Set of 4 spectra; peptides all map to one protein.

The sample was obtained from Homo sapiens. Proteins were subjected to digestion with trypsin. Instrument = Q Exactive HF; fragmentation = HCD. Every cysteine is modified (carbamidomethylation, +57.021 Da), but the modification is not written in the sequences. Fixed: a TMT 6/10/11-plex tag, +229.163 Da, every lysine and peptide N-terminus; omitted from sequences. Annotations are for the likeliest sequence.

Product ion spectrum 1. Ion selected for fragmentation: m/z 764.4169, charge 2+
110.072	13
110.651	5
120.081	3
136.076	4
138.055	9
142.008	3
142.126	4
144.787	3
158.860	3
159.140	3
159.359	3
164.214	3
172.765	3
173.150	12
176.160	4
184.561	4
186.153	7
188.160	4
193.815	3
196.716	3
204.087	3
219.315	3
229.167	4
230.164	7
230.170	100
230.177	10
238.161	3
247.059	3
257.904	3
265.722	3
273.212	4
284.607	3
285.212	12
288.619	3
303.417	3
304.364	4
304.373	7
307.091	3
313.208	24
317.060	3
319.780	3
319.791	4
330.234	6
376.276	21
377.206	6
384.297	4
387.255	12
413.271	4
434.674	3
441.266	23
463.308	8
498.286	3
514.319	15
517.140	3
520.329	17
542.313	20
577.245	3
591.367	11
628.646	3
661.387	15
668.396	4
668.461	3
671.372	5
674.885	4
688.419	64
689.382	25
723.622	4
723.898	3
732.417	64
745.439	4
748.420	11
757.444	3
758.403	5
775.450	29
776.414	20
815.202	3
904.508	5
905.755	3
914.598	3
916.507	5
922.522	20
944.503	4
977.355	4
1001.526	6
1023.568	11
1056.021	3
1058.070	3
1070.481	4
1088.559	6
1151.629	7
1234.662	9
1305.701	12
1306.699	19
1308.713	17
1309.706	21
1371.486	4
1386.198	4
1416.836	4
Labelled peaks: y1 at 376.276, y2 at 463.308, y3 at 520.329, y4 at 591.367, y5 at 688.419, y6 at 775.450, y7 at 922.522, y8 at 1023.568, y9 at 1151.629, b1 at 377.206, y6-18 at 757.444, y7-18 at 904.508, b2-64 at 441.266, b3-64 at 542.313, b4-64 at 689.382, b5-64 at 776.414, b7-64 at 944.503, b8-64 at 1001.526, b9-64 at 1088.559, precursor-64^2 at 732.417, F immonium at 120.081, tag ion at 230.170
Best match: M(ox)QTFSPAGSK (confidence 0.99)

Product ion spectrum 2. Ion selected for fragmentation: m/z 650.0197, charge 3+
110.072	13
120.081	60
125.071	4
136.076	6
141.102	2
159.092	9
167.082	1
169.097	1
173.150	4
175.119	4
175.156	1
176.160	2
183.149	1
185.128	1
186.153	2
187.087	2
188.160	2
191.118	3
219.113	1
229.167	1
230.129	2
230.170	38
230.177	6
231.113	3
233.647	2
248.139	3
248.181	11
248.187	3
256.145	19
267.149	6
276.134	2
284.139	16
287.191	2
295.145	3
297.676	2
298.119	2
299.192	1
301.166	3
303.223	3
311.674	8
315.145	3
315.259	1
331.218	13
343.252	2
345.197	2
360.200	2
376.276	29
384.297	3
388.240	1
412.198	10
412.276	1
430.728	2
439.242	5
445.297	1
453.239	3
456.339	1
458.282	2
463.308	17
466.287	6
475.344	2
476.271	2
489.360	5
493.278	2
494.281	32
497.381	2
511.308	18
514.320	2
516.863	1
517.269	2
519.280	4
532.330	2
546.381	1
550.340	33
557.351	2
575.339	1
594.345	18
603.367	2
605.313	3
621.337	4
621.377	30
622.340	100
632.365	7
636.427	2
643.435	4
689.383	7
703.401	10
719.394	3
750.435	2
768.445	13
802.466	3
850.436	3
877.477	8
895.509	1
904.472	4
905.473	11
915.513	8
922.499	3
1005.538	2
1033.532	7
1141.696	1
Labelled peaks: y1 at 376.276, y2 at 463.308, y3 at 550.340, y4 at 621.377, y5 at 768.445, y6 at 915.513, b1 at 331.218, b2 at 494.281, b3 at 622.340, b4 at 719.394, b5 at 905.473, b6 at 1033.532, y2-18 at 445.297, y3-18 at 532.330, y4-18 at 603.367, y5-18 at 750.435, b2-18 at 476.271, b3-17 at 605.313, a1 at 303.223, a2 at 466.287, a3 at 594.345, a5 at 877.477, a6 at 1005.538, internal FA-28 at 191.118, internal FA at 219.113, internal QF-28 at 248.139, internal PW-28 at 256.145, internal FF-28 at 267.149, internal QF at 276.134, internal PW at 284.139, internal FF at 295.145, internal WQ at 315.145, internal QPW at 412.198, F immonium at 120.081, Y immonium at 136.076, W immonium at 159.092, tag ion at 230.170
Best match: TYQPWQFFASSK (confidence 0.99)

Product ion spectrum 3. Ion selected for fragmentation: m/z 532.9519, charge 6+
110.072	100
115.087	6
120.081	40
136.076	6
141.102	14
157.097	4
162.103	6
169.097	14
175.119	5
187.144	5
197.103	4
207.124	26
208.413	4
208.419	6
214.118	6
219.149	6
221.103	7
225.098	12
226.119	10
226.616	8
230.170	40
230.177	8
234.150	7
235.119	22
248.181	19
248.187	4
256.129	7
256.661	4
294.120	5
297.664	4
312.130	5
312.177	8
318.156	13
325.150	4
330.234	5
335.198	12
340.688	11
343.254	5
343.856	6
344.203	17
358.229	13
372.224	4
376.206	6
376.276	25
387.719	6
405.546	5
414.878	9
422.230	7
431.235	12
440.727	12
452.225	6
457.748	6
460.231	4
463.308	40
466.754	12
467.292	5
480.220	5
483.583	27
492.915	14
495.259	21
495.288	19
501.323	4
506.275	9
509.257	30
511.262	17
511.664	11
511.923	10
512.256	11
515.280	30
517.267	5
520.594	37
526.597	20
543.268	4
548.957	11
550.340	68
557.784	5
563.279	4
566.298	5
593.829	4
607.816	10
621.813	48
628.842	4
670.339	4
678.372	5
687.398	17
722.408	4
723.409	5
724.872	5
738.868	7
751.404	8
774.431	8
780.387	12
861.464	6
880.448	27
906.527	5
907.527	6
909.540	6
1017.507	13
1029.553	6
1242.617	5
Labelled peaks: y1 at 376.276, y2 at 463.308, y3 at 550.340, y4 at 687.398, y4^2 at 344.203, y5 at 774.431, y5^2 at 387.719, y6 at 861.464, y6^2 at 431.235, y7^2 at 466.754, y8 at 1029.553, y8^2 at 515.280, y8^3 at 343.856, y11^2 at 628.842, y12^2 at 678.372, b1 at 358.229, b2 at 495.288, b3^2 at 312.177, b4^2 at 340.688, b5 at 751.404, b5^2 at 376.206, b6 at 880.448, b6^2 at 440.727, b7 at 1017.507, b7^2 at 509.257, b8^2 at 557.784, b9 at 1242.617, b9^2 at 621.813, b9^3 at 414.878, b10^2 at 670.339, b11^2 at 738.868, b11^3 at 492.915, b12^3 at 526.597, y4-18^2 at 335.198, y6-18^2 at 422.230, y7-18^2 at 457.748, y8-18^2 at 506.275, b12-18^2 at 780.387, a1 at 330.234, a2 at 467.292, a5 at 723.409, internal PA-28 at 141.102, internal VG at 157.097, internal PA at 169.097, internal SH-28 at 197.103, internal HP-28 at 207.124, internal VGG at 214.118, internal SH at 225.098, internal PQ at 226.119, internal HP at 235.119, internal PAS at 256.129, internal SSH-18 at 294.120, internal SSH at 312.130, internal HPQP at 460.231, internal PASSH at 480.220, H immonium at 110.072, F immonium at 120.081, tag ion at 230.170
Best match: QHQGAEHPQPHTLFVGGLPASSHSSK (confidence 0.99)

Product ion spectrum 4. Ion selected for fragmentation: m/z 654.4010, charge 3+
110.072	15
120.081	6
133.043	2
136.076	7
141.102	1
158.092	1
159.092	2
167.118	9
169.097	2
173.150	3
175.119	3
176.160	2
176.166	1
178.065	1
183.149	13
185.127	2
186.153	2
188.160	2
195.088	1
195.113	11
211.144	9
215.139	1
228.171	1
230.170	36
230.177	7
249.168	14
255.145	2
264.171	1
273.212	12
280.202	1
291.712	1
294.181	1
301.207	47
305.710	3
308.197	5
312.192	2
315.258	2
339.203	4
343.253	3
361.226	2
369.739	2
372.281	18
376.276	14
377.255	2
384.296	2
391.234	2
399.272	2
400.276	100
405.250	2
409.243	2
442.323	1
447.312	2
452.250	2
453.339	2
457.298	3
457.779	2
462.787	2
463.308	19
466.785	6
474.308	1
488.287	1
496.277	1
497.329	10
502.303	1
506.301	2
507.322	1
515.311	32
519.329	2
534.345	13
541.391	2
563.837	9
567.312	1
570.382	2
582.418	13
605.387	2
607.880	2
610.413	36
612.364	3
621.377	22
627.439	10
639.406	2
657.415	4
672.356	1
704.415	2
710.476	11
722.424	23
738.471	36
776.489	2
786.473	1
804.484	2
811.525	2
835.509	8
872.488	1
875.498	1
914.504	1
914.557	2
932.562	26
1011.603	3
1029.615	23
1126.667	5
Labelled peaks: y1 at 376.276, y2 at 463.308, y3 at 534.345, y4 at 621.377, y5 at 722.424, y7^2 at 466.785, y8^2 at 515.311, y9^2 at 563.837, y10^2 at 612.364, b1 at 301.207, b2 at 400.276, b3 at 497.329, b4 at 610.413, b5 at 738.471, y5-18 at 704.415, y7-18^2 at 457.779, y8-18^2 at 506.301, a1 at 273.212, a2 at 372.281, a4 at 582.418, a5 at 710.476, internal PP-28 at 167.118, internal PL-28 at 183.149, internal PP at 195.113, internal PL at 211.144, internal LT at 215.139, internal PLT-18 at 294.181, internal PPL at 308.197, internal PLT at 312.192, internal PLQ at 339.203, internal PPPL at 405.250, internal PPLT at 409.243, internal PPLTS at 496.277, internal PPPPL at 502.303, internal PPLTSA at 567.312, tag ion at 230.170
Best match: AVPLQPPPPLTSASK (confidence 0.99)

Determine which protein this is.
Laminin subunit alpha-5 (LAMA5, O15230).